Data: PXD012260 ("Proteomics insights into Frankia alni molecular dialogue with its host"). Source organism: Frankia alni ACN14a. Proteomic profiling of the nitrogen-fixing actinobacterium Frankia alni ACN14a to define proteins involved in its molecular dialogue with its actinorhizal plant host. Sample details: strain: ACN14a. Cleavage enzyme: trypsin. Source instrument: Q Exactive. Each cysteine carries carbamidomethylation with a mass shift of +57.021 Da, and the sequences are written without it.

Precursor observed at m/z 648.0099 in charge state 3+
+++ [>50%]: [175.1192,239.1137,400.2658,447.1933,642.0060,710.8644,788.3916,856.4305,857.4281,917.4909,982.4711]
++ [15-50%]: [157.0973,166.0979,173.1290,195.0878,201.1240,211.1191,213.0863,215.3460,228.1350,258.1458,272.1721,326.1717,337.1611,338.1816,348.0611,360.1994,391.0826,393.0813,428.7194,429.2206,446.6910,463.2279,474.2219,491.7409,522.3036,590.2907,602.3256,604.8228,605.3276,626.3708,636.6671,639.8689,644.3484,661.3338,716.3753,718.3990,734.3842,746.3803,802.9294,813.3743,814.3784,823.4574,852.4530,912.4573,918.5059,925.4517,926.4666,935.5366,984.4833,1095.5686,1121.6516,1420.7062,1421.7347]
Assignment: HTVIAPDLLGHGESDKPR
ID confidence: very high
PTMs: none
Calculated mass: 1941.0068 Da
Precursor mass error: +0.5 ppm
Backbone bonds with an ion: 13 of 17
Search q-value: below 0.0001
Ions assigned: y1 175.1192 | y2 272.1721 | y3 400.2658 | y5 602.3256 | y7 788.3916 | y8 925.4517 | y8++ 463.2279 | y9 982.4711 | y9++ 491.7409 | y10 1095.5686 | y11++ 604.8228 | y13 1420.7062 | y13++ 710.8644 | y14++ 746.3803 | y15++ 802.9294 | y16++ 852.4530 | b2 239.1137 | b3 338.1816 | b5 522.3036 | b7 734.3842 | b7-H2O 716.3753 | a2 211.1191 | p-H2O+++ 642.0060 | internal TV-CO 173.1290 | internal GH 195.0878 | internal TV 201.1240 | internal PD 213.0863 | internal PDL 326.1717 | y11++ isotope 605.3276